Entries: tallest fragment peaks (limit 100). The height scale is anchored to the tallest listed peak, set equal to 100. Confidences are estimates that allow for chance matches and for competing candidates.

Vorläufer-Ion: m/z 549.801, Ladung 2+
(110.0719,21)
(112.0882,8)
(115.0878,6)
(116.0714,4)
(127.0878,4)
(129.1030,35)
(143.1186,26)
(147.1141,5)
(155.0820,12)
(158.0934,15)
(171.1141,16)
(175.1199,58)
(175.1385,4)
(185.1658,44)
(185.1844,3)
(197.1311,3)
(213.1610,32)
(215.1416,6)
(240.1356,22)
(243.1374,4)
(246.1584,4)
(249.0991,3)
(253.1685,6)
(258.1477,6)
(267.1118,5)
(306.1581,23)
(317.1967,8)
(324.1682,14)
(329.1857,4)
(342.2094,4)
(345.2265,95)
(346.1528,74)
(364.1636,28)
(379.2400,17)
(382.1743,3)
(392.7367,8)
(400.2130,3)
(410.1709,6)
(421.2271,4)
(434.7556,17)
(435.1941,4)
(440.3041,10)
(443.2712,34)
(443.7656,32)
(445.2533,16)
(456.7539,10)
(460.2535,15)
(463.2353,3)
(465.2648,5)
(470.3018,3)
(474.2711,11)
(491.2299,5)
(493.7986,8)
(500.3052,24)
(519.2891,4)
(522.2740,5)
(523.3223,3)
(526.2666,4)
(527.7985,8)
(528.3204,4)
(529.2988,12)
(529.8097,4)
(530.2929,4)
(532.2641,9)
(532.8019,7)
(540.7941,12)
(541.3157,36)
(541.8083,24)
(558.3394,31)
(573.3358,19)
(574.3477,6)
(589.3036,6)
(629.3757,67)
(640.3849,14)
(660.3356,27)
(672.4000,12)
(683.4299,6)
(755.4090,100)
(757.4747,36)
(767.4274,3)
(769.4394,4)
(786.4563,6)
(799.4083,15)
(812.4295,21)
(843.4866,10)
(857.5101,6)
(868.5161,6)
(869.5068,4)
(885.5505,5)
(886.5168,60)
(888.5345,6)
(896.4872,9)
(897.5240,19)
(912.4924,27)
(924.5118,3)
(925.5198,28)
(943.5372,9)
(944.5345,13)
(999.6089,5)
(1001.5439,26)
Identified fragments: [(175.1199, "y1 +R"), (345.2265, "y3 +AV"), (474.2711, "y4 +E"), (573.3358, "y5 +V"), (672.4000, "y6 +V"), (786.4563, "y7 +N"), (843.4866, "y8 +G"), (944.5345, "y9 +T"), (1001.5439, "y10 +G"), (155.0820, "b2 +PG"), (526.2666, "b6"), (158.0934, "y1-17"), (769.4394, "y7-17"), (410.1709, "b5-17"), (127.0878, "a2"), (540.7941, "prec-18^2"), (112.0882, "imm R-17")]
Best match: PGTGNVVEAVR (99%)
Modifications: none
Theoretical neutral mass: 1097.5829 Da
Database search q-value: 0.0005
Protein: Pyridoxal 5'-phosphate synthase subunit PdxS (pdxS, A0A8S0XAI0)
Neutral mass: 1097.587 Da

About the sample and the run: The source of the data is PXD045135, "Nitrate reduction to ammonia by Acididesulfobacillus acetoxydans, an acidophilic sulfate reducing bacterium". The sample was obtained from Acididesulfobacillus acetoxydans. The proteins were cleaved with trypsin. Fragment spectra were generated by HCD and measured on Orbitrap Exploris 480.